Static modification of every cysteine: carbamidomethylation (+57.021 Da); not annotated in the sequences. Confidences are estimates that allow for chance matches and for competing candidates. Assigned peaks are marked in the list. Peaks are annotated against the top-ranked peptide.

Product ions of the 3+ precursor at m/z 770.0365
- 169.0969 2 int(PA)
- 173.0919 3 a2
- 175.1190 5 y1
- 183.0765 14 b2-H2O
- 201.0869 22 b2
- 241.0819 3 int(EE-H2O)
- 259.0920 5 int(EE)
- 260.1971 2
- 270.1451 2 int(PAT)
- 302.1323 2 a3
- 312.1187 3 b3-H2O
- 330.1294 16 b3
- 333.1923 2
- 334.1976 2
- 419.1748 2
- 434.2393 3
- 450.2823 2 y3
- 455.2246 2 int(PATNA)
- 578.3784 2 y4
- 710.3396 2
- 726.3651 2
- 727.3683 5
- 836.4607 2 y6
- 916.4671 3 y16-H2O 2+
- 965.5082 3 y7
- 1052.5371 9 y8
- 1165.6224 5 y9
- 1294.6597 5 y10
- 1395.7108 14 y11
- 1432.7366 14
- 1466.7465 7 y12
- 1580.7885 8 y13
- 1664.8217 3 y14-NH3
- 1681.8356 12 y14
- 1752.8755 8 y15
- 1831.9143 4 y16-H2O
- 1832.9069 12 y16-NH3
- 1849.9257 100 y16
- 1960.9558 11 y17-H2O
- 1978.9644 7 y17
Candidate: [Acetyl]-SAEEPATNATELSEEEKFKR (99%)
Modified residues: acetylation on the N-terminus | Theoretical neutral mass: 2307.0866 Da | Error: +0.4 ppm | Organism: Nematostella vectensis | Measured neutral mass: 2307.088 Da | Residues whose order the peaks leave open: S1-A2, F18-K19

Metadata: The material is from Nematostella vectensis. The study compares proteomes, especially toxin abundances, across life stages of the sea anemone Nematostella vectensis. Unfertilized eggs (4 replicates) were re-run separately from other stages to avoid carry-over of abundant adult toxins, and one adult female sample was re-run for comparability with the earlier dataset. Proteolysis was carried out with trypsin. Run on Q Exactive. These are deconvoluted peaks, so an ion of higher charge, the precursor included, can appear at its 1+ m/z.